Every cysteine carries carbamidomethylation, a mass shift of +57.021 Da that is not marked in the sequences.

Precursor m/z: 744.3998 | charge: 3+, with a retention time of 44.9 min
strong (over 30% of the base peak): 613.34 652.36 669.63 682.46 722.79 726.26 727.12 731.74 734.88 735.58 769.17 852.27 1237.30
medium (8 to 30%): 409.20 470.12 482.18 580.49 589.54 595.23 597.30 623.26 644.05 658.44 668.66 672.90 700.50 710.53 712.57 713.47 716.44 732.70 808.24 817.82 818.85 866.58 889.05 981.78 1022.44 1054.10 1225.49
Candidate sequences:
* ALQAAAAATGDIPVIGTSITDFK, 90%
Calculated mass: 2230.1845 Da | Share of listed intensity explained: 25% | Cleavages seen: 8 of 22 | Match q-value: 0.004 | Protein's organism: Anaerotignum neopropionicum | Neutral mass: 2230.178 Da | Peptide ends: one end was not made by the enzyme | Order taken from the database: A1-A5, A8-T9, G10-I12, P13-I15, G16-T17, I19-T20, D21-K23
Explained peaks: 409.20 is y3 | 580.49 is y11-H2O 2+ or b7-NH3 | 589.54 is y11 2+ | 597.30 is b7 | 623.26 is y5 | 682.46 is b15 2+ | 710.53 is y6 | 731.74 is y14 2+ | 769.17 is b9 | 817.82 is y16 2+ | 889.05 is y18 2+

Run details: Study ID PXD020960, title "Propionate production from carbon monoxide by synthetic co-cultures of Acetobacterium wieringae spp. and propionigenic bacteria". The study covers Acetobacterium wieringae and Anaerotignum neopropionicum DSM 3847. The study asks how a synthetic co-culture of the carboxydotrophic acetogen Acetobacterium wieringae strain JM and the propionigenic Anaerotignum neopropionicum converts carbon monoxide into propionate. Co-cultures grown on CO with acetate were sampled for proteomics at the acetogenic phase (day 4) and at later propionigenic phases (days 11 and 15); gel lanes were cut into slices and measured separately. Sample details: strain: Acetobacterium wieringae strain JM + Anaerotignum neopropionicum DSM 3847; material: cell pellet; treatment: carbon monoxide with 20 mM acetate; medium: basal medium with 1 mM formate, 0.1 g/L yeast extract, 20 mM acetate, CO/N2/CO2 (50:30:20) headspace; time: day 15; extract: SDS lysate, in-gel trypsin digest; fraction: gel slice 3. Digestion of the proteins employed trypsin. Peptides were fragmented with CID and the spectra were recorded on LTQ Orbitrap. Fragment masses are of low resolution, good to about 0.5 m/z.